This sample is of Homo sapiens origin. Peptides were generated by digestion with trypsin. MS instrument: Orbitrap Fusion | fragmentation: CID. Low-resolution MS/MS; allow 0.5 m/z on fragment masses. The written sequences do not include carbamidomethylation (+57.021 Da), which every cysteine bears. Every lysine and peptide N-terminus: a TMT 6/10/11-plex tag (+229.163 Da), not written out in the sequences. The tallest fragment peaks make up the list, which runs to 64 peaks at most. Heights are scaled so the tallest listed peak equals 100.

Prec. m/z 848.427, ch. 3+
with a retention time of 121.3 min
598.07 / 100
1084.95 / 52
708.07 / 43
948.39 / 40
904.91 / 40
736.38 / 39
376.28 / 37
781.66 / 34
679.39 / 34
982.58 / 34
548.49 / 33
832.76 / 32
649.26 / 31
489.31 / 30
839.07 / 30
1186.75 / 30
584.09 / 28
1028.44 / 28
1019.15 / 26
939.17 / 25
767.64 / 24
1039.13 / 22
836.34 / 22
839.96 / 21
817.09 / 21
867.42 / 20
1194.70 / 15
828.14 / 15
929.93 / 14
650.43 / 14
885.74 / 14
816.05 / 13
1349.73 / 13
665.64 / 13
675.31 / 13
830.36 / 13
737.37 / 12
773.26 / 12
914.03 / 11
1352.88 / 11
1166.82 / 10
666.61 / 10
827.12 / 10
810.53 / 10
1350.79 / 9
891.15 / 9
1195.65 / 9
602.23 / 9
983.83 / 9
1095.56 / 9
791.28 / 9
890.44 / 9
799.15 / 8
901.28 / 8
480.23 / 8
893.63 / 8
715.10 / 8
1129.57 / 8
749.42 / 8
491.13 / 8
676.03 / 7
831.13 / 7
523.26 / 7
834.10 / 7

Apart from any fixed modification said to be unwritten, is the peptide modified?
No, there is none to report.

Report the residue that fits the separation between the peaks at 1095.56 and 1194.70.
The step is 99.14; valine (V) has residue mass 99.07 and matches it.

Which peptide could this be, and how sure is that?
IHWWENVYGFDMSCIK
Assignment confidence: confident, 99%

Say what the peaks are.
376.28  y(1)
480.23  b(2)
489.31  y(2)
491.13  b(5)++
548.49  b(6)++
598.07  b(7)++
649.26  y(3)
650.43  y(3) 13C
675.31  y(9)++
679.39  b(8)++
708.07  b(9)++
736.38  y(4)
737.37  y(4) 13C
781.66  b(10)++ or y(11)++
839.07  b(11)++
867.42  y(5)
904.91  b(12)++
948.39  b(13)++
982.58  y(6)
1019.15  b(14)-H2O++
1028.44  b(14)++
1084.95  b(15)++
1095.56  b(6)
1129.57  y(7)
1186.75  y(8)
1194.70  b(7)
1195.65  b(7) 13C
1349.73  y(9)
1350.79  y(9) 13C

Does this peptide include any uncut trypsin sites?
Zero.

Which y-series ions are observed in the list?
y1, y2, y3, y4, y5, y6, y7, y8 and y9.

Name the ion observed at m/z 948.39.
The ion b(13)++ accounts for m/z 948.39: the first 13 residues (IHWWENVYGFDMS), charge 2+.

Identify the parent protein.
Protein arginine N-methyltransferase 1 (PRMT1, Q99873), residues 213 to 228.